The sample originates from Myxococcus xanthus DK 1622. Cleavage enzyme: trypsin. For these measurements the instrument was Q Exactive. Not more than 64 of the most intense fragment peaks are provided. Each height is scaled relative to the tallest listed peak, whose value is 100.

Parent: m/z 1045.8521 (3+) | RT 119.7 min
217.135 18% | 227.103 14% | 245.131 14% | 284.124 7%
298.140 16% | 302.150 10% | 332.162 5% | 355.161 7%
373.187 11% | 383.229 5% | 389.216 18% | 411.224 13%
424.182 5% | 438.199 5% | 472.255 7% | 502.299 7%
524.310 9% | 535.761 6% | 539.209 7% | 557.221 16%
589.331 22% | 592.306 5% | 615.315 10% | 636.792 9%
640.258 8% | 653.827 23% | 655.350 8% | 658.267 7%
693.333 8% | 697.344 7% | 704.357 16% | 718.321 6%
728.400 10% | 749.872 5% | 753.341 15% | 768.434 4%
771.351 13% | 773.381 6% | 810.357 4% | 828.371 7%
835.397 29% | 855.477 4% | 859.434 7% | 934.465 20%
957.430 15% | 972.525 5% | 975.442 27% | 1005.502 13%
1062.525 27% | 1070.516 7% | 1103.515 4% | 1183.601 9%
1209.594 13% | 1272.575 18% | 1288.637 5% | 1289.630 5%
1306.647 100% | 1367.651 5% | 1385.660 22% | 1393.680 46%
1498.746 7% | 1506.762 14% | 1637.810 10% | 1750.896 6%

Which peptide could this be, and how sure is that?
DSPEGATLGFPEAIIMLSPFGAVMDSLGQGK
Probability: 99%

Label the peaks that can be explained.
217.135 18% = int(FP-CO) | 227.103 14% = int(PE) | 245.131 14% = int(FP) | 284.124 7% = int(PEG)
298.140 16% = int(PEA) | 302.150 10% = int(GFP) | 332.162 5% = int(MLS) | 355.161 7% = int(PEGA)
373.187 11% = int(PFGA) | 383.229 5% = n/a | 389.216 18% = y4 | 411.224 13% = int(PEAI)
424.182 5% = n/a | 438.199 5% = n/a | 472.255 7% = int(PFGAV) | 502.299 7% = y5
524.310 9% = int(PEAII) | 535.761 6% = n/a | 539.209 7% = b6-H2O | 557.221 16% = b6
589.331 22% = y6 | 592.306 5% = n/a | 615.315 10% = n/a | 636.792 9% = n/a
640.258 8% = b7-H2O | 653.827 23% = y13++ | 655.350 8% = int(PEAIIM) | 658.267 7% = b7
693.333 8% = n/a | 697.344 7% = y14++ | 704.357 16% = y7 | 718.321 6% = n/a
728.400 10% = n/a | 749.872 5% = n/a | 753.341 15% = b8-H2O | 768.434 4% = n/a
771.351 13% = b8 | 773.381 6% = n/a | 810.357 4% = b9-H2O | 828.371 7% = b9
835.397 29% = y8 | 855.477 4% = n/a | 859.434 7% = n/a | 934.465 20% = y9
957.430 15% = b10-H2O | 972.525 5% = n/a | 975.442 27% = b10 | 1005.502 13% = y10
1062.525 27% = y11 | 1070.516 7% = n/a | 1103.515 4% = n/a | 1183.601 9% = n/a
1209.594 13% = y12 | 1272.575 18% = b13 | 1288.637 5% = y13-H2O | 1289.630 5% = y13-NH3
1306.647 100% = y13 | 1367.651 5% = b14-H2O | 1385.660 22% = b14 | 1393.680 46% = y14
1498.746 7% = b15 | 1506.762 14% = y15 | 1637.810 10% = y16 | 1750.896 6% = y17

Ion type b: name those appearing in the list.
b6, b7, b8, b9, b10, b13, b14 and b15.

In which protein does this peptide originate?
Uncharacterized protein (MXAN_4180, Q1D4R8), residues 144 to 174.

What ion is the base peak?
The peak at m/z 1306.647 is the ion y13, which here means the last 13 residues (PFGAVMDSLGQGK), charge 1+.

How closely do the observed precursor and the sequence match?
Calculation gives m/z 1045.8508, hence an error of +1.3 ppm.